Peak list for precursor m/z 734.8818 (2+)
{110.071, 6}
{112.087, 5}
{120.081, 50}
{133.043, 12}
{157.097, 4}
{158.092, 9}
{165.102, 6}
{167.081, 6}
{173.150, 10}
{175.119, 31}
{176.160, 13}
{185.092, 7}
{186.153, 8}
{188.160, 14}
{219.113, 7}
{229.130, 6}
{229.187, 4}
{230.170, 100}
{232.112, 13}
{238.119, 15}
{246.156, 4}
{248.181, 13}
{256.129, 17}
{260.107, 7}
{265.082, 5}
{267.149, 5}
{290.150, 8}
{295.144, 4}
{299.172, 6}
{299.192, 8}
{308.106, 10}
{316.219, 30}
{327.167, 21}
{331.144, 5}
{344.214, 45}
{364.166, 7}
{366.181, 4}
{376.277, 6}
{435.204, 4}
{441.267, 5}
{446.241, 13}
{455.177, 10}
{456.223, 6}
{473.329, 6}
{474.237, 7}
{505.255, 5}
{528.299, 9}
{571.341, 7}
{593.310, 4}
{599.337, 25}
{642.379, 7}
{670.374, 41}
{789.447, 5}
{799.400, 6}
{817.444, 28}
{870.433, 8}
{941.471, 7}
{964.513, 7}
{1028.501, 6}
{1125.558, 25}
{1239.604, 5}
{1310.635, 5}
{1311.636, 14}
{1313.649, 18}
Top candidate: [TMT6plex]-NPSAAFFC[Carbamidomethyl]VAR [99%]
Theoretical neutral mass: 1467.7496 Da | Precursor error: -0.3 ppm | Organism: Homo sapiens | Precursor neutral mass: 1467.749 Da | Order not fixed by the main ion series: C8-V9
Ion assignments: 175.119 [y1] | 246.156 [y2] | 505.255 [y4] | 799.400 [y6] | 870.433 [y7] | 941.471 [y8] | 1028.501 [y9] | 1125.558 [y10] | 344.214 [b1] | 441.267 [b2] | 528.299 [b3] | 599.337 [b4] | 670.374 [b5] | 817.444 [b6] | 964.513 [b7] | 158.092 [y1-NH3] | 229.130 [y2-NH3] | 316.219 [a1] | 571.341 [a4] | 642.379 [a5] | 789.447 [a6] | 157.097 [internal-PS-CO] | 167.081 [internal-PS-H2O] | 185.092 [internal-PS] | 219.113 [internal-AF] | 232.112 [internal-C[Carbamidomethyl]V-CO] | 238.119 [internal-PSA-H2O] | 256.129 [internal-PSA] | 260.107 [internal-C[Carbamidomethyl]V] | 267.149 [internal-FF-CO] | 290.150 [internal-AAF] | 295.144 [internal-FF] | 308.106 [internal-FC[Carbamidomethyl]] | 327.167 [internal-PSAA] | 331.144 [internal-C[Carbamidomethyl]VA] | 366.181 [internal-AFF] | 455.177 [internal-FFC[Carbamidomethyl]] | 474.237 [internal-PSAAF] | 112.087 [imm R-NH3] | 120.081 [imm F] | 133.043 [imm C(cam)] | 230.170 [whole tag]

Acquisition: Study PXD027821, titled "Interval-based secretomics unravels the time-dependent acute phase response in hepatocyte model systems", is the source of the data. The biological source of the sample is Homo sapiens. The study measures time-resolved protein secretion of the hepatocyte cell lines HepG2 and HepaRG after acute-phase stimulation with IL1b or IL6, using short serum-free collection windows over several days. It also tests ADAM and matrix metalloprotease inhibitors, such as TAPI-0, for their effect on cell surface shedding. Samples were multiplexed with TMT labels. Sample conditions: material: secretome (cell culture supernatant). Protease used: trypsin. Tandem mass spectra were obtained on Q Exactive.